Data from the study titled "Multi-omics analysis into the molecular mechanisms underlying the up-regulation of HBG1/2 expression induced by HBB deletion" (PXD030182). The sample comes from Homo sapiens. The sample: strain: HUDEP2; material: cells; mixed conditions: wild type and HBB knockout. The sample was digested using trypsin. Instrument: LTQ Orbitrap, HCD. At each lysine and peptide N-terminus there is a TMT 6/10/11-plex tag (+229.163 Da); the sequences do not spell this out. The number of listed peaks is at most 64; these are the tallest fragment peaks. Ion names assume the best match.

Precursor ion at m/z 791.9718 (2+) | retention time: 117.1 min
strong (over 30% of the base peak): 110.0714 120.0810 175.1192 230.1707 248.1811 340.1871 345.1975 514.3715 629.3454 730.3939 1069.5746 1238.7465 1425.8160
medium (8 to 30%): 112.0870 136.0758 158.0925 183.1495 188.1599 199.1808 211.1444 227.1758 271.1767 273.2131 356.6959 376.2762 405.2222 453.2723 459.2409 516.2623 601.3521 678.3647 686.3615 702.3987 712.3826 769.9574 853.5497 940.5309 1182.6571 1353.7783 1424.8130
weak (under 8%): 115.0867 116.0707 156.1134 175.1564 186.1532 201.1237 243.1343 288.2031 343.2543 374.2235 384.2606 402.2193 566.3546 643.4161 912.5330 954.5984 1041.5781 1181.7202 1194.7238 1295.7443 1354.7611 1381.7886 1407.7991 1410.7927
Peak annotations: R-NH3 immonium = 112.0870 | y1-NH3 = 158.0925 | y1 = 175.1192 | int. PL-CO = 183.1495 | int. LL-CO = 199.1808 | int. PL = 211.1444 | int. LL = 227.1758 | cleaved tag = 230.1707 | int. LE = 243.1343 | y2-NH3 = 271.1767 | y2 = 288.2031 | int. PLE = 340.1871 | b1 = 345.1975 | a2 = 374.2235 | y3-NH3 = 384.2606 | b2 = 402.2193 | int. PLEL = 453.2723 | b3 = 459.2409 | y4 = 514.3715 | b4 = 516.2623 | int. PLELL = 566.3546 | a5 = 601.3521 | b5 = 629.3454 | y5 = 643.4161 | a6 = 702.3987 | b6-H2O = 712.3826 | b6 = 730.3939 | y7 = 853.5497 | a8 = 912.5330 | b8 = 940.5309 | y8 = 954.5984 | a9 = 1041.5781 | b9 = 1069.5746 | y11 = 1181.7202 | b10 = 1182.6571 | y12 = 1238.7465 | b11 = 1295.7443
Suggested sequence: DGGGLTPLELLLR - very high, 99%
Modified residues: only the fixed ones | Molecular formula: C68[13C]4H124N17[15N]O21 | Bond coverage: 11 of 12 | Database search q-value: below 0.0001 | From protein: Ankyrin repeat domain-containing protein 9 (ANKRD9, Q96BM1) | Residues the ladder does not order: P7-L8